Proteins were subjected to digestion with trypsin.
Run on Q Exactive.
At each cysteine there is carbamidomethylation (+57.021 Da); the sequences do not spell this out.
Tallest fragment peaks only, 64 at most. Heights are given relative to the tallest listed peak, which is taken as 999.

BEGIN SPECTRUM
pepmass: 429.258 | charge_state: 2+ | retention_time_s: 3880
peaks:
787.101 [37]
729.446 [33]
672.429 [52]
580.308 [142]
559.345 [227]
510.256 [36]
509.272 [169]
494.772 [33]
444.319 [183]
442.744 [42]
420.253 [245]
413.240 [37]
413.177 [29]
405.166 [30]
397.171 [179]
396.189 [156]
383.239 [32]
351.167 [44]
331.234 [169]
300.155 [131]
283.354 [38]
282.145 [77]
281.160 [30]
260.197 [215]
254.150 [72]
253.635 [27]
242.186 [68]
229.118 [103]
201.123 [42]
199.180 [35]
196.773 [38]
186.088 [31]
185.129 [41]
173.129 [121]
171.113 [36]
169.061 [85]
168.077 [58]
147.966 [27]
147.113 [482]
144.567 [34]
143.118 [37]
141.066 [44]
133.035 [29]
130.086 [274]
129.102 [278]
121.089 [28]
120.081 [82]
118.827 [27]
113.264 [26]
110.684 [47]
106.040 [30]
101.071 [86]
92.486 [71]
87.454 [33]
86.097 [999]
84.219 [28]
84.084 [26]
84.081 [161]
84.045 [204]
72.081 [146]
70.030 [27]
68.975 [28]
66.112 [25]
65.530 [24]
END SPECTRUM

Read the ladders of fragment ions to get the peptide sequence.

Neutral precursor mass: 856.501 Da, from m/z 429.258 at charge 2+.

Reading the y ions from the C-terminus, with water plus a proton (19.018) as the start:
y1 147.113: +128.095 = K
y2 260.197: +113.084 = L/I
y3 331.234: +71.037 = A
y4 444.319: +113.085 = L/I
y5 559.345: +115.026 = D
y6 672.429: +113.084 = L/I
y7 729.446: +57.017 = G
Gap between the last y ion and the whole peptide (MH+): 128.06 = Q

The matched sequence, QGLDLALK, has a theoretical mass of 856.502 Da. Note that the steps do not separate L from I.

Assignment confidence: confident
Labelled peaks:
- 147.113: y1
- 260.197: y2
- 331.234: y3
- 444.319: y4
- 559.345: y5
- 672.429: y6
- 729.446: y7
- 186.088: b2
- 129.102: y1-H2O
- 130.086: y1-NH3
- 242.186: y2-H2O
- 168.077: b2-H2O
- 169.061: b2-NH3
- 281.160: b3-H2O
- 282.145: b3-NH3
- 396.189: b4-H2O
- 397.171: b4-NH3
- 509.272: b5-H2O
- 510.256: b5-NH3
- 580.308: b6-H2O
- 101.071: a1
- 420.253: precursor-H2O++
- 143.118: internal-GL-CO
- 171.113: internal-GL
- 185.129: internal-LA
- 201.123: internal-LD-CO
- 229.118: internal-LD
- 300.155: internal-DLA
- 413.240: internal-LDLA
- 84.045: immonium Q-NH3
- 84.081: immonium K-NH3
- 86.097: immonium L/I